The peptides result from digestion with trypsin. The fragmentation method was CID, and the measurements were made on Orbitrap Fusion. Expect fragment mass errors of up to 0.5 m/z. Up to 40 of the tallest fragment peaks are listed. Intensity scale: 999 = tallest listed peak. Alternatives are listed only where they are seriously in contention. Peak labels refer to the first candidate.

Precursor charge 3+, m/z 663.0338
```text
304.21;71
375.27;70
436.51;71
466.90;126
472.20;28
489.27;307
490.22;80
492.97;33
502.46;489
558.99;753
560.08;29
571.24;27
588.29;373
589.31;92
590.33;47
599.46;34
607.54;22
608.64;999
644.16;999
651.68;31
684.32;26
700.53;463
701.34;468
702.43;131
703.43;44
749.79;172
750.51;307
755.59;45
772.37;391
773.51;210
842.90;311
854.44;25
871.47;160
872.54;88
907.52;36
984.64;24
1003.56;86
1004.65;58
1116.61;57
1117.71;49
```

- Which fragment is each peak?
  y2 at 304.21 | y3 at 375.27 | y4 at 489.27 | y5 at 588.29 | y6 at 701.34 | y7 at 772.37 | y8 at 871.47 | y8++ at 436.51 | y9 at 984.64 | y9++ at 492.97 | b4 at 703.43 | b6++ at 466.90 | b7 at 1003.56 | b7++ at 502.46 | b8 at 1116.61 | b8++ at 558.99 | b9++ at 608.64 | b10++ at 644.16 | b11++ at 700.53 | b12++ at 749.79 | b14++ at 842.90 | y4-NH3 at 472.20 | y5-NH3 at 571.24 | y6-NH3 at 684.32 | b9-H2O++ at 599.46 | y4 iso1 at 490.22 | y5 iso1 at 589.31 | y6 iso1 at 702.43 | y7 iso1 at 773.51 | y8 iso1 at 872.54 | b7 iso1 at 1004.65 | b8 iso1 at 1117.71

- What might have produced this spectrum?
  [+229.1629]-M[+15.9949]NVLNDALVAIVNAER [99%]

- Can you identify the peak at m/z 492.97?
  The peak at m/z 492.97 comes from y9++, that is, the last 9 residues (LVAIVNAER), charge 2+.

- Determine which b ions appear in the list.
  b4, b6, b7, b8, b9, b10, b11, b12 and b14.

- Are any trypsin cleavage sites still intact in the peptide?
  Zero.

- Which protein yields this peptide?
  40S ribosomal protein S15a (PAPYR_7489, A0ABQ8UJZ8), residues 4 to 19.